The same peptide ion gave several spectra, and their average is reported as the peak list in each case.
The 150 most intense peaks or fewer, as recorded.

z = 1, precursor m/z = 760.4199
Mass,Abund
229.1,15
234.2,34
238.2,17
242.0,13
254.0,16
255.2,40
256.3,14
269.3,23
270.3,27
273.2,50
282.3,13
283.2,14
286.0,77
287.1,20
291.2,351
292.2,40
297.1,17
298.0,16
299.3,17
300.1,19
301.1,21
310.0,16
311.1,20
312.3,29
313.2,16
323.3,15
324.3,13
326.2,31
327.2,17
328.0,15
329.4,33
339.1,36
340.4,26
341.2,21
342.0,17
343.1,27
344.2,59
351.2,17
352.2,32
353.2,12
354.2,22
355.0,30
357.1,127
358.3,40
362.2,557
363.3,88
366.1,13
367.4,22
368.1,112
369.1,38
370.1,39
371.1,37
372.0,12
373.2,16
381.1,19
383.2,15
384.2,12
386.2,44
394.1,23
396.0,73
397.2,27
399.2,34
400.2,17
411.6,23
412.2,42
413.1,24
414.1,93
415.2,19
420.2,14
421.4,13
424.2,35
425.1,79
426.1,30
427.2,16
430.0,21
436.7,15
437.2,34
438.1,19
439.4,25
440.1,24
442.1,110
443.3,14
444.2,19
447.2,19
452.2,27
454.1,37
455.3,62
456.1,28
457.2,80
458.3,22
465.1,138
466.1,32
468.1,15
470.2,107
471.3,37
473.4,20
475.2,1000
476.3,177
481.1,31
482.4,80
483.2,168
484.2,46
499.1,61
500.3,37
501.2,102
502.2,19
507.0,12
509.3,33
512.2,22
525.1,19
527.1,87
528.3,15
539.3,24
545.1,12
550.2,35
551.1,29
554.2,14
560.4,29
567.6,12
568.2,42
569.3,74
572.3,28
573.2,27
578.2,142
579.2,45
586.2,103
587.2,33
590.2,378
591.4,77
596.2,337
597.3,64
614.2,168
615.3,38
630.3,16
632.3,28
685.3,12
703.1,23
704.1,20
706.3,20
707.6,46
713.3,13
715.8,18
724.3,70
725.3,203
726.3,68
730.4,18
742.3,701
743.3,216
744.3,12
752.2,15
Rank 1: GIDIAGSK (99%)
PTMs: none
Calculated monoisotopic mass: 759.4127 Da
Cleavages seen: 6 of 7
Identified fragments:
291.2: y3
362.2: y4
363.3: y4 13C
442.1: a5
457.2: y5-18
458.3: y5-18 13C
470.2: b5
471.3: b5 13C
475.2: y5
476.3: y5 13C
527.1: b6
586.2: a7
590.2: y6
596.2: b7-18
597.3: b7-18 13C
614.2: b7
615.3: b7 13C
742.3: prec-18

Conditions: The sample under study is from Escherichia coli. MS/MS fragmentation: CID. Expect fragment mass errors of up to 0.5 m/z.